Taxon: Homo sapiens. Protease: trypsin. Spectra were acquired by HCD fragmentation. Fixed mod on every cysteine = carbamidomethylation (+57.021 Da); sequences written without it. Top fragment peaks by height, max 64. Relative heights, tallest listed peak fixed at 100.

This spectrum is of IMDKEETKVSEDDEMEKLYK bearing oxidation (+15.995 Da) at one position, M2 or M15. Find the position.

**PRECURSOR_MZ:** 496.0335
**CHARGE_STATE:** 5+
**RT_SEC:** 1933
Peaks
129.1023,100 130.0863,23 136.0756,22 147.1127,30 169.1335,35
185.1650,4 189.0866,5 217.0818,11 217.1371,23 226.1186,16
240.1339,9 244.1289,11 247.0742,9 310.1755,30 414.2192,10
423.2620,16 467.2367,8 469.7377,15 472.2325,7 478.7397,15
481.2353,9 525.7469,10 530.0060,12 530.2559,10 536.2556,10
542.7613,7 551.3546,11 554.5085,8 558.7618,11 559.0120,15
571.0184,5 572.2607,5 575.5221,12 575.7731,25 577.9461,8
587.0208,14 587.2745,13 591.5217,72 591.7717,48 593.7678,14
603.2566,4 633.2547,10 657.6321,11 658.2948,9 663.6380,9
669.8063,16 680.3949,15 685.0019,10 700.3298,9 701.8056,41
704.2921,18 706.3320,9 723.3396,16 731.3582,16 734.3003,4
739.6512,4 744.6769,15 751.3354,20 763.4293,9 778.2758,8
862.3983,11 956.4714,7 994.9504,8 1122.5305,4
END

The peptide is IMDKEETKVSEDDEM[Oxidation]EKLYK, with the modification on M15. Looking at y7++ at 478.7397, y11++ at 701.8056 and y12++ at 751.3354, the match is with M15, not with M2.

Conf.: 99%
Peak identities:
129.1023: y1-H2O
130.0863: y1-NH3
136.0756: Imm-Y
147.1127: y1
217.1371: a2
310.1755: y2
414.2192: y6++
423.2620: y3
469.7377: y7-H2O++
478.7397: y7++
536.2556: y8++
551.3546: y4
593.7678: y9++
658.2948: y10++
663.6380: y16+++
669.8063: y11-CH4SO++
680.3949: y5
701.8056: y11++
706.3320: y17+++
744.6769: y18+++
751.3354: y12++
763.4293: y6-CH4SO
956.4714: y7
994.9504: y16++
1122.5305: y9-CH4SO